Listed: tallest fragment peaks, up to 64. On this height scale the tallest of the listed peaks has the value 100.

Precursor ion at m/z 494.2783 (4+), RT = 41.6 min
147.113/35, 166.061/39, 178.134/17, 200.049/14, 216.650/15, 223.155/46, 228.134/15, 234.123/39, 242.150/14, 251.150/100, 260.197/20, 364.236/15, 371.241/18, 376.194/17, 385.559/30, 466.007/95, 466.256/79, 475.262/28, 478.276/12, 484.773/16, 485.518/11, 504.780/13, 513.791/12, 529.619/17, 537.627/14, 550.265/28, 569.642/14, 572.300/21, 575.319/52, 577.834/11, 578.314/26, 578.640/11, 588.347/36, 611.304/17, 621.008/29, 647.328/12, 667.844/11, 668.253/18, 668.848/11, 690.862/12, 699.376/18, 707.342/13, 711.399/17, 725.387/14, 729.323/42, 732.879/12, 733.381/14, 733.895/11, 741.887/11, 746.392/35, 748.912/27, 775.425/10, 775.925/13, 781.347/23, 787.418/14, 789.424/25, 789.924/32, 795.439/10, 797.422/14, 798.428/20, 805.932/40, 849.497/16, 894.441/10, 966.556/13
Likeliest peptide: LHLNVQDDRLREPLQK (confidence 0.98)
Mods: none; Formula: C85H144N28O26; Theoretical neutral mass: 1973.0807 Da; Mass error: +1.7 ppm; Cleavages seen: 8 of 15; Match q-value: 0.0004; Source protein: Ubinuclein-2 (Ubn2, Q80WC1); Residues whose order the peaks leave open: Q6-D7, D8-P13, L14-Q15
Ions assigned:
  147.11 y1 +K
  577.83 y9^2
  385.56 y9^3
  699.38 y11^2 +QD
  748.91 y12^2 +V
  805.93 y13^2 +N
  537.63 y13^3
  575.32 y14^3 +L
  621.01 y15^3 +H
  466.01 y15^4
  251.15 b2 +LH
  364.24 b3 +L
  478.28 b4 +N
  529.62 b13^3
  690.86 y11-17^2
  797.42 y13-17^2
  223.16 a2
  466.26 y15^4 13C

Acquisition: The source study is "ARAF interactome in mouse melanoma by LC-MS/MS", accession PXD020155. The sample was taken from Mus musculus. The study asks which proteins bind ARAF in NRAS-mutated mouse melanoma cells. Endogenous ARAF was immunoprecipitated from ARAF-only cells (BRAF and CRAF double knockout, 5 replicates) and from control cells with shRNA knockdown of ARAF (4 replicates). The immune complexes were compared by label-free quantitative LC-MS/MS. Recorded for this sample: strain: NRAS-mutated mouse melanoma cells; material: cultured melanoma cells; medium: HAM F-12 with 10% fetal bovine serum; extract: anti-ARAF immunoprecipitation, on-bead tryptic digest. The proteins were cleaved with trypsin. MS instrument: Q Exactive HF-X | fragmentation: HCD.